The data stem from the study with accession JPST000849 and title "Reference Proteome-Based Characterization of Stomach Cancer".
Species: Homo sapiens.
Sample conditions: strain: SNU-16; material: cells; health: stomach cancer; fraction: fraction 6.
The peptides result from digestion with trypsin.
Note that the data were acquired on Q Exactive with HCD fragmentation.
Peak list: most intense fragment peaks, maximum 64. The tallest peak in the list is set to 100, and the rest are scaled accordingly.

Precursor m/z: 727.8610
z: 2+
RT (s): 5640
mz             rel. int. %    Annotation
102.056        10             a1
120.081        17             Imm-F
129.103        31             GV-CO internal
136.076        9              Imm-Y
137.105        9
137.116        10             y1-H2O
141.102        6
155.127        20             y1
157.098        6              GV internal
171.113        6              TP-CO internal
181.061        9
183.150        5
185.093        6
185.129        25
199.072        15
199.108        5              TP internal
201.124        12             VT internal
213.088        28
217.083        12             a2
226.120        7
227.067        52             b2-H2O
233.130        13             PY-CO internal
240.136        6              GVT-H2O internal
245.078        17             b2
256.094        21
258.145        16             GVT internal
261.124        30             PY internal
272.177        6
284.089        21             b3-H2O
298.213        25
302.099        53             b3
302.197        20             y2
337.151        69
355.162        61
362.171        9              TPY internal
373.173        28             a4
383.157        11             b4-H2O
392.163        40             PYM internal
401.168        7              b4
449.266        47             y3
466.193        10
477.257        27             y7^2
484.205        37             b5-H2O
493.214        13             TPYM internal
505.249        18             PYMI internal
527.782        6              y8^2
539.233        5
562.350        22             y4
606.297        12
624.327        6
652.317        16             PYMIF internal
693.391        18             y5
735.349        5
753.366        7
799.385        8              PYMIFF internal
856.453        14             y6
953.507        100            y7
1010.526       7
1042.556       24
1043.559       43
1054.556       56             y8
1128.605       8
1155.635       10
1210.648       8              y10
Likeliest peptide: EDGVTPYMIFFK(+8.01), probability 99%
Formula: C63[13C]6H99N11[15N]2O19S
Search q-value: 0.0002
Precursor neutral mass: 1453.707 Da
Order taken from the database: E1-D2